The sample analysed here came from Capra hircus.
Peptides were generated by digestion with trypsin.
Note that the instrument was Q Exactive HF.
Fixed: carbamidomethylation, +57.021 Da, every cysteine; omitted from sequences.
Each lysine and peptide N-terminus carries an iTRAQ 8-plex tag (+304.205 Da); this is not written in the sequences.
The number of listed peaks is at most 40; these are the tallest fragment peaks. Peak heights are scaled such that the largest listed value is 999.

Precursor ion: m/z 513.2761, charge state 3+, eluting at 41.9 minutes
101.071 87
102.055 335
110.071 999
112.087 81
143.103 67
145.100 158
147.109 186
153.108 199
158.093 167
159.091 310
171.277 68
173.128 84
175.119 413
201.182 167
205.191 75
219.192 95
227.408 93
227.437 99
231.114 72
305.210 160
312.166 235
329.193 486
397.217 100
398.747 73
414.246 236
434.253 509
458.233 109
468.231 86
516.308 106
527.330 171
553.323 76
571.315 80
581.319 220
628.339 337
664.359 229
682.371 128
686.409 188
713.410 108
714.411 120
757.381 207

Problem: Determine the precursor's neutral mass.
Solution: 1536.806 Da, obtained as 3 × (m/z − 1.00728).

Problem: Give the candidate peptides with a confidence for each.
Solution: {"EFTVEGLEPGR": 0.99}

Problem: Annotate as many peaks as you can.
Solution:
102.055: immonium E
112.087: immonium R-NH3
158.093: y1-NH3
175.119: y1
305.210: tag ion
312.166: y3-NH3
329.193: y3
434.253: b1
458.233: y4
553.323: a2
571.315: y5
581.319: b2
628.339: y6
664.359: b3-H2O
682.371: b3
757.381: y7

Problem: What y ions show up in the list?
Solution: y1, y3, y4, y5, y6 and y7.

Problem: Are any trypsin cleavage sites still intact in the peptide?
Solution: Zero missed sites.

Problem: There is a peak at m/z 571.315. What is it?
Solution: m/z 571.315 is y5: the last 5 residues (LEPGR), charge 1+.